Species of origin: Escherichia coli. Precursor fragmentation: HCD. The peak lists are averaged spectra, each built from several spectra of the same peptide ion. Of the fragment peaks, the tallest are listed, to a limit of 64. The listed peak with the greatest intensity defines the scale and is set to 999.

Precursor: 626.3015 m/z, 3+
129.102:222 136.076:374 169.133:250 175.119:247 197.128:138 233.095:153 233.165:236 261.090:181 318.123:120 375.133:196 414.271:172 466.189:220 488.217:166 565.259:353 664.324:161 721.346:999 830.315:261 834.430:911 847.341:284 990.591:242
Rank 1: MENIMNNPVIGVVMC(cam)R [firm]
Modified residues: carbamidomethylation on C15; Formula: C77H133N23O23S4; Backbone bonds with an ion: 10 of 15; From protein: Gamma-glutamyl-gamma-aminobutyrate hydrolase PuuD (puuD, P76038); Organism: Escherichia coli; Order taken from the database: M1-E2, M5-N7, P8-V9, M14-C15
Annotated peaks: 169.133 [internal-PV-CO], 175.119 [y1], 197.128 [internal-PV], 233.095 [a2], 261.090 [b2], 318.123 [y2-NH3], 375.133 [b3], 466.189 [y3], 488.217 [b4], 565.259 [y4], 664.324 [y5], 721.346 [y6], 830.315 [b7-NH3], 834.430 [y7], 847.341 [b7]